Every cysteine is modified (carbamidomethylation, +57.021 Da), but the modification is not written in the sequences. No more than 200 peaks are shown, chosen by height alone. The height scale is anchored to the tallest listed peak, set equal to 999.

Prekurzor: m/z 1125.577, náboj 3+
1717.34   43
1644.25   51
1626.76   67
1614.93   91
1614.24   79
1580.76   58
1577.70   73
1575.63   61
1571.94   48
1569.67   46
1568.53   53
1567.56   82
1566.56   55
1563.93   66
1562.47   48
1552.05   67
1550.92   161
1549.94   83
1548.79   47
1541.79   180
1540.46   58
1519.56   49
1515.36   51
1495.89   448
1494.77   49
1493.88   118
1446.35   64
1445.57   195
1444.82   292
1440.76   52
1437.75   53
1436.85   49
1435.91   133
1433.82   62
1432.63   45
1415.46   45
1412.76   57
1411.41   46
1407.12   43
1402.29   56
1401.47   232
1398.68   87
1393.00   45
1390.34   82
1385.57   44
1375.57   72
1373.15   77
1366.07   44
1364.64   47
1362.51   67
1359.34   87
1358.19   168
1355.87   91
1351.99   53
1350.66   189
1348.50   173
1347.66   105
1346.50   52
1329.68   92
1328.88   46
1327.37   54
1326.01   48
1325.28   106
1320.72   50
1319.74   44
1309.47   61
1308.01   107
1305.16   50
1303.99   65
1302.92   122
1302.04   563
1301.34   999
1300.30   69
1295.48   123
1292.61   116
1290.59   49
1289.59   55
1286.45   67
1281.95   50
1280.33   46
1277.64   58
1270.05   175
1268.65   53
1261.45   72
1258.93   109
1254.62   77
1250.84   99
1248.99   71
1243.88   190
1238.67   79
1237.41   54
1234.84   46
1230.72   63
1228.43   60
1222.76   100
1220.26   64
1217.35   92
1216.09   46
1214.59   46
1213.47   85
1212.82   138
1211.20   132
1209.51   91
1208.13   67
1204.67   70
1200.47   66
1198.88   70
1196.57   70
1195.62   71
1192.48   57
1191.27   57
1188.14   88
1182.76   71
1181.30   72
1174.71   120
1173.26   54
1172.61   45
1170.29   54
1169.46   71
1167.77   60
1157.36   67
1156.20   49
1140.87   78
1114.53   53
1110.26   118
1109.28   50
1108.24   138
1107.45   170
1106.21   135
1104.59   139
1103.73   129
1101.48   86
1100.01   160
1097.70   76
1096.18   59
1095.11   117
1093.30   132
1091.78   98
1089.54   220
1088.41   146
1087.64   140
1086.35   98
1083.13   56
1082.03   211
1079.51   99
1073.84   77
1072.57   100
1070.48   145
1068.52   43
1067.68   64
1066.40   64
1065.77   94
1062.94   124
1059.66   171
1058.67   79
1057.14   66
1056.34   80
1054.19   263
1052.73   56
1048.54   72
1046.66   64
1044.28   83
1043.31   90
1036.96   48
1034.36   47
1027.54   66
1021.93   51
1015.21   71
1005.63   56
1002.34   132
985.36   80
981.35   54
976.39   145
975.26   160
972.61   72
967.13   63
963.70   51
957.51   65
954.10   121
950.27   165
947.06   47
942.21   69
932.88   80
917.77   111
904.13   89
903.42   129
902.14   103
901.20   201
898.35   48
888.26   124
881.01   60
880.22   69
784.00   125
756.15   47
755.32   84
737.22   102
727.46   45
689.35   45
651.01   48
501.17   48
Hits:
- LTGLTSSIPDM[+15.9949]ILGHLFSQ[+0.9840]EELSGNSELIQK | weak
- LTGLTSSIPDM[+15.9949]ILGHLFSQEELSGN[+0.9840]SELIQK | very weak
- LTGLTSSIPDM[+15.9949]ILGHLFSQEELSGNSELIQ[+0.9840]K | very weak
Precursor neutral mass: 3373.709 Da
Fragment assignments (best match): 985.36 b10, 1065.77 y19^2+, 1079.51 b20^2+, 1301.34 y23^2+, 1329.68 b25^2+ or y12-17, 1358.19 y24^2+, 1495.89 y27^2+, 1550.92 b29^2+, 1614.93 b30^2+

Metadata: Digest: trypsin. The peptide ions were fragmented by CID. Expect fragment mass errors of up to 0.5 m/z.